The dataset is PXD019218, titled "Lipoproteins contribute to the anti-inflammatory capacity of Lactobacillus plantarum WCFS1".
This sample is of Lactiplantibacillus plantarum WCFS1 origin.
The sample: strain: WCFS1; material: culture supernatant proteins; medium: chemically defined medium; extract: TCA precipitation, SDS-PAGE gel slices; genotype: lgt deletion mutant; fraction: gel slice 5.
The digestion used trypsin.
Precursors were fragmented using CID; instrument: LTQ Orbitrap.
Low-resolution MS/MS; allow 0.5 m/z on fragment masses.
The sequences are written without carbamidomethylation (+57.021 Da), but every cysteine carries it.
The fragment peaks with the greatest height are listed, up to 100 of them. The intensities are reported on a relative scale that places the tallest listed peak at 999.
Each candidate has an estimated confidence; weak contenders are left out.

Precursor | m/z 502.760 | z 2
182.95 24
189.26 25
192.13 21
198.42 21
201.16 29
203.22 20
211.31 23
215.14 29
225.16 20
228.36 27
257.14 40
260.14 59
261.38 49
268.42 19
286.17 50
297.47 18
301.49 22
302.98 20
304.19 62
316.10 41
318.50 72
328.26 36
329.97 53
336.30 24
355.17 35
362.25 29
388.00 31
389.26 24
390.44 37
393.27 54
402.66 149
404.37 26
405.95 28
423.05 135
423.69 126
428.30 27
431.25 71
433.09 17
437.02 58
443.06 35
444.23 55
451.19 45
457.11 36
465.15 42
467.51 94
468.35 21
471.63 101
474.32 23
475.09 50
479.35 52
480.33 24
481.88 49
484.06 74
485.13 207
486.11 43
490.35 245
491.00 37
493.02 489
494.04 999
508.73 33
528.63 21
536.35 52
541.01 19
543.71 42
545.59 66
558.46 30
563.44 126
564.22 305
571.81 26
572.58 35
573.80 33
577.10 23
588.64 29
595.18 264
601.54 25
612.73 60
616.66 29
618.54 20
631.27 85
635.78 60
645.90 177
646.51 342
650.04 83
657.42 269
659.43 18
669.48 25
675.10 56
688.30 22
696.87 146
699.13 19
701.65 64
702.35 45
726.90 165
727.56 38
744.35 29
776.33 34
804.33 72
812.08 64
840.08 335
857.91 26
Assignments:
ion	m/z
y2	260.14
y3	423.05
y5	657.42
y6	804.33
y6^2+	402.66
b2-H2O	182.95
b3-H2O	329.97
b5-H2O	564.22
Assignment: EAFYAYLK
P(correct): 99%
Elemental formula: C50H69N9O13; Theoretical neutral mass: 1003.5015 Da; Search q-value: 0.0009; Species: Lactiplantibacillus plantarum; Observed mass: 1003.505 Da; Residues whose order the peaks leave open: E1-A2, Y4-A5, L7-K8